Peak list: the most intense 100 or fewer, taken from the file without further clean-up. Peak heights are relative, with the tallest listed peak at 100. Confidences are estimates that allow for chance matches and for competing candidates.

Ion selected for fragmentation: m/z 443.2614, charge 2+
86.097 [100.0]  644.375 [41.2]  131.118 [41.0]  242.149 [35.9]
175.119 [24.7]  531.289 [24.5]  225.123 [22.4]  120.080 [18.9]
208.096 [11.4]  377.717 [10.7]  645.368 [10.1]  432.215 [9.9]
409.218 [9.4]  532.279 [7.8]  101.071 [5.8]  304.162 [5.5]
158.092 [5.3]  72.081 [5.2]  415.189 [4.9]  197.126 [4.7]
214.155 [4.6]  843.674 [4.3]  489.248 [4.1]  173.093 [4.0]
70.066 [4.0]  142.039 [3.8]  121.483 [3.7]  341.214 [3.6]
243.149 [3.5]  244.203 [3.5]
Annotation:
72.08  imm V
86.10  imm L/I
101.07  imm Q
158.09  y(1)-NH3
175.12  y(1)
214.16  a(2)
225.12  b(2)-NH3
242.15  b(2)
304.16  y(2)
377.72  y(6)-H2O 2+
415.19  y(3)-NH3
432.22  y(3)
531.29  y(4)
644.38  y(5)
Putative IDs: {"LQIVQER": "99%"}
PTMs: none
Formula: C38H68N12O12
Precursor mass error: +0.3 ppm
Matched intensity: 69%
Bonds covered: 5 of 6
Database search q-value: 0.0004
From protein: Aminopeptidase (pepN, A0A0H2ZN13)
Order not fixed by the main ion series: L1-Q2

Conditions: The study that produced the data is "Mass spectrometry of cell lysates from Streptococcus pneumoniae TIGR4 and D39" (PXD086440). Organisms in this study: Streptococcus pneumoniae TIGR4 and Streptococcus pneumoniae D39. Sample conditions: strain: D39; genotype: wild type; material: cell lysate; extract: size-exclusion fractions 4-5, >10 kDa, SDS-PAGE band. Proteolysis: trypsin. The mass spectrometer used for acquisition was Q Exactive HF.